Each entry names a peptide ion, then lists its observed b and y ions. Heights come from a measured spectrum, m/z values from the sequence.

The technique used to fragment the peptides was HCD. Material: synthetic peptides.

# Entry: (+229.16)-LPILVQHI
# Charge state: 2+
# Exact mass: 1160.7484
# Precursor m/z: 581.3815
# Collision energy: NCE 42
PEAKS
269.161  63 [y2]
343.254  98 [b1]
397.219  2 [y3]
440.307  16 [b2]
496.288  2 [y4]
553.391  81 [b3]
609.372  1 [y5]
666.475  100 [b4]
765.544  35 [b5]
819.509  1 [y7]
893.602  12 [b6]
END

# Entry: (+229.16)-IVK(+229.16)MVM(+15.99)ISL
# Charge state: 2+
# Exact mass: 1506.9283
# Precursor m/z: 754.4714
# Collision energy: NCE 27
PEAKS
219.134  4 [y2]
332.218  2 [y3]
343.254  18 [b1]
442.323  12 [b2]
465.814  9 [b4^2]
479.253  7 [y4]
515.348  33 [b5^2]
588.866  57 [b6^2]
645.408  100 [b7^2]
688.924  77 [b8^2]
799.581  5 [b3]
930.621  3 [b4]
1029.689  7 [b5]
1066.620  6 [y7]
1165.689  7 [y8]
1176.725  3 [b6]
1289.809  2 [b7]
END

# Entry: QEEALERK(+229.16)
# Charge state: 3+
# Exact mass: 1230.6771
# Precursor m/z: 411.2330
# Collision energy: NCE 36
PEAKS
266.692  36 [y2^2]
331.213  39 [y3^2]
376.276  77 [y1]
387.755  55 [y4^2]
423.274  100 [y5^2]
428.712  24 [b7^2]
487.795  85 [y6^2]
552.317  24 [y7^2]
END

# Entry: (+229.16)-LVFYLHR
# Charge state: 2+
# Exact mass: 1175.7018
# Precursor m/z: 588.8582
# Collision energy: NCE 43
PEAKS
175.119  100 [y1]
312.178  15 [y2]
343.254  84 [b1]
425.262  6 [y3]
442.323  73 [b2]
588.325  20 [y4]
589.391  74 [b3]
735.394  11 [y5]
752.454  52 [b4]
834.462  13 [y6]
865.539  17 [b5]
1002.597  5 [b6]
END

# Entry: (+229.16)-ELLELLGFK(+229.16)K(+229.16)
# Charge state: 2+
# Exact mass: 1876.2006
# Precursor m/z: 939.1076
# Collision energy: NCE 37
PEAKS
359.213  70 [b1]
376.276  35 [y1]
472.297  67 [b2]
525.857  9 [y5^2]
582.399  14 [y6^2]
585.381  52 [b3]
646.921  6 [y7^2]
703.463  7 [y8^2]
714.424  100 [b4]
733.534  28 [y2]
751.473  12 [b9^2]
760.005  13 [y9^2]
827.508  64 [b5]
880.602  19 [y3]
937.624  90 [y4]
940.592  38 [b6]
997.613  18 [b7]
1050.708  51 [y5]
1144.682  13 [b8]
1163.792  38 [y6]
1292.834  36 [y7]
1405.918  26 [y8]
1501.939  9 [b9]
1519.002  18 [y9]
END

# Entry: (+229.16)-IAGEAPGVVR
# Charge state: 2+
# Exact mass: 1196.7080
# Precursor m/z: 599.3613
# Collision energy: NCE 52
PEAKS
175.119  100 [y1]
274.187  10 [y2]
343.254  44 [b1]
414.291  30 [b2]
471.313  31 [b3]
527.330  23 [y5]
598.367  25 [y6]
600.355  85 [b4]
671.393  43 [b5]
768.445  6 [b6]
784.431  3 [y8]
825.467  14 [b7]
855.468  6 [y9]
END

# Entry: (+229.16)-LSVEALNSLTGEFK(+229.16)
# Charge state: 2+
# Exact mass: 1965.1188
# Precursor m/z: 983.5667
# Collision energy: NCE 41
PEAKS
343.254  64 [b1]
376.276  56 [y1]
430.286  89 [b2]
523.344  49 [y2]
529.355  38 [b3]
652.387  9 [y3]
658.397  100 [b4]
709.408  30 [y4]
729.434  66 [b5]
810.456  25 [y5]
842.518  24 [b6]
923.540  8 [y6]
956.561  18 [b7]
1010.572  10 [y7]
1043.593  11 [b8]
1124.615  9 [y8]
1156.677  3 [b9]
1237.699  4 [y9]
1257.725  2 [b10]
1308.736  4 [y10]
1437.779  2 [y11]
1443.789  2 [b12]
1623.879  1 [y13]
END

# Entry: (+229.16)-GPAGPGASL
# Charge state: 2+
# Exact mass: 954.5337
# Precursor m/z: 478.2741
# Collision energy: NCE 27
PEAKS
132.102  19 [y1]
219.134  78 [y2]
290.171  2 [y3]
444.245  12 [y5]
455.282  24 [b3]
501.267  4 [y6]
512.303  100 [b4]
666.377  73 [b6]
737.414  87 [b7]
824.446  20 [b8]
END

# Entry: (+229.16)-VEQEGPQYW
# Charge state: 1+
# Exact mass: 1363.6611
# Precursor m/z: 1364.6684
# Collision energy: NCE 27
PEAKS
329.239  9 [b1]
458.281  20 [b2]
586.340  31 [b3]
593.272  6 [y4]
650.293  3 [y5]
715.382  80 [b4]
772.404  52 [b5]
779.336  3 [y6]
869.457  5 [b6]
907.394  5 [y7]
997.515  60 [b7]
1036.437  6 [y8]
1160.578  100 [b8]
END

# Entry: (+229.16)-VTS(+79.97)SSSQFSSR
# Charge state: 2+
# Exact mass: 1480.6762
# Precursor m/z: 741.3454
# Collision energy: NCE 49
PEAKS
175.119  100 [y1]
262.151  17 [y2]
329.239  61 [b1]
349.183  11 [y3]
430.286  16 [b2]
496.251  14 [y4]
711.342  8 [y6]
798.374  5 [y7]
END

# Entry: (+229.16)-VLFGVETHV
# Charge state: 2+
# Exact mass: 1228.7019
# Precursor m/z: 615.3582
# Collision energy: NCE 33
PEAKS
255.145  100 [y2]
329.239  21 [b1]
356.193  38 [y3]
442.323  19 [b2]
485.235  8 [y4]
556.819  35 [b8^2]
589.391  16 [b3]
641.325  3 [y6]
646.413  35 [b4]
745.481  39 [b5]
788.394  3 [y7]
874.524  70 [b6]
901.478  5 [y8]
975.571  77 [b7]
END

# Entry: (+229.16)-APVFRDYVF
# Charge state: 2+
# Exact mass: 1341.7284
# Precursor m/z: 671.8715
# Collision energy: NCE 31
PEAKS
166.086  6 [y1]
265.155  4 [y2]
301.207  48 [b1]
400.753  6 [b5^2]
458.266  33 [b6^2]
497.328  11 [b3]
521.771  2 [y8^2]
539.798  15 [b7^2]
589.332  41 [b8^2]
644.397  10 [b4]
699.346  2 [y5]
846.414  4 [y6]
1042.536  100 [y8]
1078.588  2 [b7]
1177.657  2 [b8]
END